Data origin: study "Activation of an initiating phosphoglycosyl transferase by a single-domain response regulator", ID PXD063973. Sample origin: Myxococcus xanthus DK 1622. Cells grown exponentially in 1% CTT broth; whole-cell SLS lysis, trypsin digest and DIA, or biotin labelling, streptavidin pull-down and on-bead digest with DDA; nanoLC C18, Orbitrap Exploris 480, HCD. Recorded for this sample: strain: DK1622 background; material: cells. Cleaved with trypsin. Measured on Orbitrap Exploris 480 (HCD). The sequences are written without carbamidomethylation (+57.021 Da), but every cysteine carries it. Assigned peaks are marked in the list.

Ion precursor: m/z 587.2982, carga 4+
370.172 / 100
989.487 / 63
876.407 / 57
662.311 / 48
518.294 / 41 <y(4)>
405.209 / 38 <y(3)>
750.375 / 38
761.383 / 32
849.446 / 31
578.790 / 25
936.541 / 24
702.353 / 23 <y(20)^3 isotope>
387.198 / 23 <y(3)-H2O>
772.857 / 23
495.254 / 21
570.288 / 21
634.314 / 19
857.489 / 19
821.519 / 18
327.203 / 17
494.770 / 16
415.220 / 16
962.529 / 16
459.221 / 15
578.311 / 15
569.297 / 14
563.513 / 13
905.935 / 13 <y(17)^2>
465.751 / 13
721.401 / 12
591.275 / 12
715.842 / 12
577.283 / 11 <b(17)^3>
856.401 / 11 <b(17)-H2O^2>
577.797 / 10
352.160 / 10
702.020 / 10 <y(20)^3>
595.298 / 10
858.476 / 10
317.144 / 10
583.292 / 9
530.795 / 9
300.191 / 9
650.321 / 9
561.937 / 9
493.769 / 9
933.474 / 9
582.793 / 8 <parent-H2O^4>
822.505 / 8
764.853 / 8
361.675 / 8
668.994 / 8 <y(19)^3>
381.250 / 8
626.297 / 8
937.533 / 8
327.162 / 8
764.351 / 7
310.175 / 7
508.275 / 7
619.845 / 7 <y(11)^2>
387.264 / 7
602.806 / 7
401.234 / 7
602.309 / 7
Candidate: EIVGHEN(+0.98)GGDVHKVGEAVITER
Estimated probability: 40%
Alternatives: other - 60%
Measured neutral mass: 2345.164 Da